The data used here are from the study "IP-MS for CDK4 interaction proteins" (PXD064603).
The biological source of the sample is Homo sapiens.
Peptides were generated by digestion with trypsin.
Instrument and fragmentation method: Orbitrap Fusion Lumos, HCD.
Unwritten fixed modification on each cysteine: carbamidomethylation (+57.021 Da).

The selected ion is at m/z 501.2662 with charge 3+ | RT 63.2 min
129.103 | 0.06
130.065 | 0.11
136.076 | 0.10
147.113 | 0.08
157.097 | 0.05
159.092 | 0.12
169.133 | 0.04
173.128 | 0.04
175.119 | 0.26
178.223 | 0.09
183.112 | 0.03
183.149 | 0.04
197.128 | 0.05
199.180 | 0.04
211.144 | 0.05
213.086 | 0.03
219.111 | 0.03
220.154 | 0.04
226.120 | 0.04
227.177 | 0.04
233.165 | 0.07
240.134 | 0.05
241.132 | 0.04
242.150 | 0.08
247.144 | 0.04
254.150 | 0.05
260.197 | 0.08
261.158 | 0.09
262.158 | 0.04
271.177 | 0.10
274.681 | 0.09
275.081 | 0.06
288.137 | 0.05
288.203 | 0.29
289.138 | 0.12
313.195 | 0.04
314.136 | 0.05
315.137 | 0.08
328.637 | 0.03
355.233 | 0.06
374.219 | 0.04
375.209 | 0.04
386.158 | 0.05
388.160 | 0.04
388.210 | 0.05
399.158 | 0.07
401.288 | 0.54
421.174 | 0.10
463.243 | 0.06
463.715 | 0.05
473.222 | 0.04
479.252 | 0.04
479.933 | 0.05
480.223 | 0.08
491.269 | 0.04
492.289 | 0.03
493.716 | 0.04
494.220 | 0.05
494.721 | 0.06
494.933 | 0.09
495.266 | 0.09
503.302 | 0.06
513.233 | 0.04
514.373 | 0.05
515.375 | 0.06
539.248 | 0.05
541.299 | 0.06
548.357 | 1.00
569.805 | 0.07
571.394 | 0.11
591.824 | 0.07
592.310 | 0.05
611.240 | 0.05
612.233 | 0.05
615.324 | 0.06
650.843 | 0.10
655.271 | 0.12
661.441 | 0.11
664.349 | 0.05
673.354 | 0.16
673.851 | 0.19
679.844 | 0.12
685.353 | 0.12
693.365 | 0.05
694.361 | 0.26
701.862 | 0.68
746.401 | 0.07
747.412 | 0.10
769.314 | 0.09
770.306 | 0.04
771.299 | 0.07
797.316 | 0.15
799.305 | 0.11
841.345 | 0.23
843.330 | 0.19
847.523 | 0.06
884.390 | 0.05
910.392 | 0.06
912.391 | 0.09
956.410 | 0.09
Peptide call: VGYTPDWIFLLR + a sodium ion in place of a proton (+21.982 Da) (site open)
Estimated probability: 0.90
Other contenders: nothing close
Measured neutral mass: 1500.777 Da
Explained peaks:
y4: 548.357
y11²⁺: 701.862
y3: 401.288
y2: 288.203
y1: 175.119
b7: 841.345
y10²⁺+i: 673.851
y10²⁺: 673.354
b6: 655.271
immonium W: 159.092
y5: 661.441
y2-NH3: 271.177
immonium Y: 136.076
IF internal: 261.158
p-H2O³⁺: 495.266
y4²⁺: 274.681
y9²⁺: 591.824
IF-CO internal: 233.165
y6: 847.523
a2: 129.103
y8²⁺: 541.299
y10-H2O²⁺: 664.349
b2: 157.097
LL internal: 227.177
LL-CO internal: 199.180